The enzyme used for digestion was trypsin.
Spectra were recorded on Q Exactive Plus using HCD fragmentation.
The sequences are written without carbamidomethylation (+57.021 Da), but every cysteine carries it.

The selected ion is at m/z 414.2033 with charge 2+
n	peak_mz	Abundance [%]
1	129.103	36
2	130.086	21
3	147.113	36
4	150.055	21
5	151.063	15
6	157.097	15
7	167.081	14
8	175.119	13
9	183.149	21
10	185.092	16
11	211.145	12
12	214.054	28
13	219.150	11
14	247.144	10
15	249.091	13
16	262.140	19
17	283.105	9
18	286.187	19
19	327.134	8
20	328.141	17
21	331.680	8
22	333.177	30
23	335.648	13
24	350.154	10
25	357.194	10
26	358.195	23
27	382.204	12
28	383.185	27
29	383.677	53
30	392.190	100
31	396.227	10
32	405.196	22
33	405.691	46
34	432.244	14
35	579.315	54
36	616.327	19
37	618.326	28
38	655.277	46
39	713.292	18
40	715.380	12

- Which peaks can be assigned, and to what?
  129.103 (y1-H2O), 130.086 (y1-NH3), 147.113 (y1), 185.092 (b2-CH4SO), 249.091 (b2), 262.140 (y2), 333.177 (y3), 382.204 (precursor-CH4SO^2), 405.196 (precursor-H2O^2), 405.691 (precursor-NH3^2), 432.244 (y4), 579.315 (y5)

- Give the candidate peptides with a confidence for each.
  TM[Oxidation]FVADK
Reliability: 0.99
Alternatives: none close

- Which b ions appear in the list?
  b2.

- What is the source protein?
  Aminotransferase class I/classII large domain-containing protein (Mp_5g21220, A0AAF6BKP3), residues 238 to 244; number of other genes with the same peptide: 1.

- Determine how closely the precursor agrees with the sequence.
  With a calculated m/z of 414.2020, the error comes to +3.1 ppm.